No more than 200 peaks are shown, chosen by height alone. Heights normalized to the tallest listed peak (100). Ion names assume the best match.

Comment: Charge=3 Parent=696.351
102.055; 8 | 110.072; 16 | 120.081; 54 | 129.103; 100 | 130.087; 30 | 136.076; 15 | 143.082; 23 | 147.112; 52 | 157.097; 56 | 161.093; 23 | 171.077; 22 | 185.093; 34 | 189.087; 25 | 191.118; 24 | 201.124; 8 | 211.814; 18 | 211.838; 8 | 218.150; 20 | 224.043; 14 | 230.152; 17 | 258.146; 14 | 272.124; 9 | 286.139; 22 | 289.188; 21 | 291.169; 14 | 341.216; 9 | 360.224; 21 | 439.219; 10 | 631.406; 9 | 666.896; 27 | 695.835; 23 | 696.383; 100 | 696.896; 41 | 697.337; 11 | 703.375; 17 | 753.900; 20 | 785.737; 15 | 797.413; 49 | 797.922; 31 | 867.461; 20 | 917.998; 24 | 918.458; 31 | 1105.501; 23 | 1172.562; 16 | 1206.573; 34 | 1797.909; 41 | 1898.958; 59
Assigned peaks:
147.112  y1
703.375  y13++
753.900  y14++
797.413  y15++
1797.909  y17
1898.958  y18
189.087  b2
129.103  y1-H2O
130.087  y1-NH3
171.077  b2-H2O
272.124  b3-H2O
161.093  a2
102.055  imm(E)
120.081  imm(F)
797.922  y15++ isotope
Interpretation: TSTGFSTGGATKEDIALM[Oxidation]RK (confidence 0.90)
Modified residues: oxidation on M18
Explained intensity: 42%

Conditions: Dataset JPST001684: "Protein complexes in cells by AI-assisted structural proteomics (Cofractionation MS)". Sample organism: Bacillus subtilis subsp. subtilis str. 168. Sample details: strain: 168. Proteins were proteolysed with trypsin. For these measurements the instrument was Q Exactive.